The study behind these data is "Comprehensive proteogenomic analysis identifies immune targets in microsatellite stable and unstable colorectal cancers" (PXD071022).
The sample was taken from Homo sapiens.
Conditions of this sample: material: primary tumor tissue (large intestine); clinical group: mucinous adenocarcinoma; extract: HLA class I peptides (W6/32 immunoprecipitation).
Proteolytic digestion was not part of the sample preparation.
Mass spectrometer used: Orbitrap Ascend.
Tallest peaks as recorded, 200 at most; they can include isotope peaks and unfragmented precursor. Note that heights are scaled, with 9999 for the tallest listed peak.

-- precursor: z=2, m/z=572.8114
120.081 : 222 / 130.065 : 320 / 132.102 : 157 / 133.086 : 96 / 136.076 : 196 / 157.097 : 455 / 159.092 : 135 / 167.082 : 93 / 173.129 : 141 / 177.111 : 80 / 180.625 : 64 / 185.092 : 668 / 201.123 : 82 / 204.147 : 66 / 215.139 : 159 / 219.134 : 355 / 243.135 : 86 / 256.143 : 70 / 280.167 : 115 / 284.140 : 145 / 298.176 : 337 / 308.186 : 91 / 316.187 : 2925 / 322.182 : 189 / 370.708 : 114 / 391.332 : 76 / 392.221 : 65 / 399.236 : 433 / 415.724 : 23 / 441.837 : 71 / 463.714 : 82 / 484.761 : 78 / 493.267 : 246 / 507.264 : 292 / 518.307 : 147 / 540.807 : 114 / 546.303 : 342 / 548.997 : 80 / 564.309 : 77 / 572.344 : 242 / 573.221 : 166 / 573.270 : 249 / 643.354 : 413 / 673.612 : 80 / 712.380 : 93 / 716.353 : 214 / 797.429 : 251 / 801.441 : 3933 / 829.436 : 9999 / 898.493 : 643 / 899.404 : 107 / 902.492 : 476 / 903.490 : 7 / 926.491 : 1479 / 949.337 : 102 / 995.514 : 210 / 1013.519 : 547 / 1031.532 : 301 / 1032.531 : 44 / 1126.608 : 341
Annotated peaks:
mz,ion
132.10,y1
219.13,y2
316.19,y3
902.49,y7
1031.53,y8
243.14,b2
399.24,b3
546.30,b4
643.35,b5
322.18,b5^2+
829.44,b6
926.49,b7
1013.52,b8
507.26,b8^2+
201.12,y2-H2O
298.18,y3-H2O
995.51,b8-H2O
215.14,a2
518.31,a4
801.44,a6
898.49,a7
157.10,int. PS-CO
167.08,int. PS-H2O
185.09,int. PS
256.14,int. PW-CO
284.14,int. PW
120.08,immonium F
159.09,immonium W
903.49,y7 isotope
1032.53,y8 isotope
Candidate: LERFPWPSL
Confidence: 99%
Modified residues: none | Calculated mass: 1143.6077 Da | Mass error: +0.5 ppm | Explained intensity: 86% | Bond coverage: 8 of 8 | Source protein: E3 ubiquitin-protein ligase AMFR (AMFR, Q9UKV5) | Protein positions: 6-14 | Precursor neutral mass: 1143.608 Da